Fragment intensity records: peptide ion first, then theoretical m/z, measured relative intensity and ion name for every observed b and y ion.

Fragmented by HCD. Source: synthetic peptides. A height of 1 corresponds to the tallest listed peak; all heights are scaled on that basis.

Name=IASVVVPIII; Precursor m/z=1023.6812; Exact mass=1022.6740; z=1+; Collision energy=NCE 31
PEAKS
185.128/0.12 = b2
245.186/0.52 = y2
272.160/0.39 = b3
358.270/0.06 = y3
371.229/0.72 = b4
455.323/1.00 = y4
470.297/0.71 = b5
554.391/0.15 = y5
569.366/0.14 = b6
779.503/0.20 = b8
892.587/0.18 = b9
910.597/0.39 = y9

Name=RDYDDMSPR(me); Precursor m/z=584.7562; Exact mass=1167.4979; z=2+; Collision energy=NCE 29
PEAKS
189.135/0.18 = y1
272.135/0.17 = b2
286.187/0.08 = y2
504.260/1.00 = y4
550.226/0.59 = b4
619.287/0.43 = y5
665.253/0.94 = b5
796.293/0.07 = b6
883.325/0.42 = b7
897.377/0.31 = y7
1012.404/0.16 = y8

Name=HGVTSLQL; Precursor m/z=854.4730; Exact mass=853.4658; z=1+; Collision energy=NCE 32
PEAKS
195.088/0.98 = b2
260.160/0.18 = y2
294.156/1.00 = b3
373.245/0.08 = y3
395.204/0.44 = b4
482.236/0.43 = b5
561.324/0.03 = y5
595.320/0.79 = b6
723.378/0.70 = b7

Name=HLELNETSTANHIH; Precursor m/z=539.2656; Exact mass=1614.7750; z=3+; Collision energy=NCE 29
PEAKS
156.077/0.37 = y1
251.150/0.45 = b2
269.161/0.08 = y2
296.154/0.08 = y5^2+
304.164/0.06 = b5^2+
346.677/0.21 = y6^2+
368.685/0.21 = b6^2+
380.193/0.23 = b3
390.193/0.25 = y7^2+
406.220/0.17 = y3
419.209/0.26 = b7^2+
440.717/0.08 = y8^2+
493.277/0.34 = b4
520.263/0.23 = y4
591.300/0.48 = y5
607.320/0.80 = b5
674.318/0.17 = b12^2+
683.323/0.09 = y12^2+
692.347/0.64 = y6
736.362/0.94 = b6
779.379/1.00 = y7
837.410/0.09 = b7
880.427/0.27 = y8
1009.470/0.06 = y9